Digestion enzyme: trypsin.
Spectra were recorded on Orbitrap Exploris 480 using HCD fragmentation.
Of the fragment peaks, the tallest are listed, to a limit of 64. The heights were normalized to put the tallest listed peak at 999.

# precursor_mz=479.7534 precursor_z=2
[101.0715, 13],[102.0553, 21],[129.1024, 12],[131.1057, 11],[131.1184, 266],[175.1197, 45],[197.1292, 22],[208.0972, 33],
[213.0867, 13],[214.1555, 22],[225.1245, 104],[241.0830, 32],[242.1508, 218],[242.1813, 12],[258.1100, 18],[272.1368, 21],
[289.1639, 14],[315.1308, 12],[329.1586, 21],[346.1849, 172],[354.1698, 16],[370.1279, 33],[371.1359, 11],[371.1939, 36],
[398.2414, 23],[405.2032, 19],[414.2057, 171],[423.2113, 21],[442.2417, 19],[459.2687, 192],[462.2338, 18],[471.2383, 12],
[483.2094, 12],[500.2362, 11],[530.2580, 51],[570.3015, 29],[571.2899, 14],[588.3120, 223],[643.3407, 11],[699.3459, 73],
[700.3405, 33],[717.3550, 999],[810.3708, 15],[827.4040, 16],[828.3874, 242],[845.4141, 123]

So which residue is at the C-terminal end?
Arginine, i.e. R.

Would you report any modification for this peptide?
No.

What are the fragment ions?
175.1197,y1 +R
289.1639,y2 +N
346.1849,y3 +G
459.2687,y4 +L
588.3120,y5 +E
717.3550,y6 +E
845.4141,y7 +Q
423.2113,y7(2+)
242.1508,b2 +LQ
371.1939,b3 +E
500.2362,b4 +E
272.1368,y2-17
329.1586,y3-17
442.2417,y4-17
570.3015,y5-18
571.2899,y5-17
699.3459,y6-18
827.4040,y7-18
828.3874,y7-17
414.2057,y7-18(2+)
225.1245,b2-17
354.1698,b3-17
483.2094,b4-17
214.1555,a2
471.2383,p-17(2+)
258.1100,int QE
101.0715,immonium Q
102.0553,immonium E

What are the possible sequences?
LQEELGNR, 0.99